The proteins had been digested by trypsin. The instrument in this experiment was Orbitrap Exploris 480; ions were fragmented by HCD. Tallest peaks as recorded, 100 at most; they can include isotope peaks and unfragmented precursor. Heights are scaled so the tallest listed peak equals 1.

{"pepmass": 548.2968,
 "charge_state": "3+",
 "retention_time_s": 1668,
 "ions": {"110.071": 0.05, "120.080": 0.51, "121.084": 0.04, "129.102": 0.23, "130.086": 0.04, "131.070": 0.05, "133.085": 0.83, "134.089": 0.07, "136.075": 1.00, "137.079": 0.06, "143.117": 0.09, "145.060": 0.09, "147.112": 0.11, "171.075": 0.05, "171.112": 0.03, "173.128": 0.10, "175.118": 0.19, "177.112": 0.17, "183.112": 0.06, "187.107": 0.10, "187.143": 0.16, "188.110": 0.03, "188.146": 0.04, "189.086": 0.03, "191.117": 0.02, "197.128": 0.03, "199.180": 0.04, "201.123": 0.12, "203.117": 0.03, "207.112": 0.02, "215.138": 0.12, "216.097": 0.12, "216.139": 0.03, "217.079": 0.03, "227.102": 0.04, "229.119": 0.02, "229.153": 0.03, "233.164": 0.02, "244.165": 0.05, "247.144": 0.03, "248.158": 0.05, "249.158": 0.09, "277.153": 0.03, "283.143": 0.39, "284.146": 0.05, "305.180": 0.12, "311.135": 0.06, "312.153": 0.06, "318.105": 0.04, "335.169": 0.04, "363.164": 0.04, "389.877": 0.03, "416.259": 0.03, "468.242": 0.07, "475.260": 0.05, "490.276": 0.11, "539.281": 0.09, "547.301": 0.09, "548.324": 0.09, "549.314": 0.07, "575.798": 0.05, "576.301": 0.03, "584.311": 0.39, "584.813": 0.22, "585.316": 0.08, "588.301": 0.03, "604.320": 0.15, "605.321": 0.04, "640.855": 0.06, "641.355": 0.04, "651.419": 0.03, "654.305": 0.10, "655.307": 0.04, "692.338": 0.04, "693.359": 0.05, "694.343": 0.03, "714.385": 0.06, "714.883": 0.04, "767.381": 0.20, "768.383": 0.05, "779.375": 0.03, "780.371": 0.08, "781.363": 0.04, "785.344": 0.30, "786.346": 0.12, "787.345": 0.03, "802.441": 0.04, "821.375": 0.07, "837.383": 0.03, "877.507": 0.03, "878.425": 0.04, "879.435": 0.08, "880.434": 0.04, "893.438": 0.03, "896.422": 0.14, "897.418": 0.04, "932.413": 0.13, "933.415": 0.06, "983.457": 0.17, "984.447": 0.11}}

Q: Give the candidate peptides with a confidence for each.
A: SGAFIPGIRPGDQTAR
Reliability: 0.99

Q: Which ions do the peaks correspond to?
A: 120.080 = immonium F, 121.084 = immonium F M+1, 145.060 = b(2), 175.118 = y(1), 216.097 = b(3), 335.169 = a(4), 363.164 = b(4), 475.260 = y(4), 575.798 = b(12)-H2O^2+, 576.301 = b(12)-H2O^2+ M+1, 584.311 = y(11)^2+, 584.813 = y(11)^2+ M+1, 585.316 = y(11)^2+ M+2, 640.855 = y(12)^2+, 641.355 = y(12)^2+ M+1, 714.385 = y(13)^2+, 714.883 = y(13)^2+ M+1

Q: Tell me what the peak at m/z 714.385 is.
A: The m/z 714.385 peak is y(13)^2+, meaning the last 13 residues (FIPGIRPGDQTAR), charge 2+.

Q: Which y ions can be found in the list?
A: y1, y4, y11, y12 and y13.

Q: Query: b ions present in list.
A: b2, b3 and b4.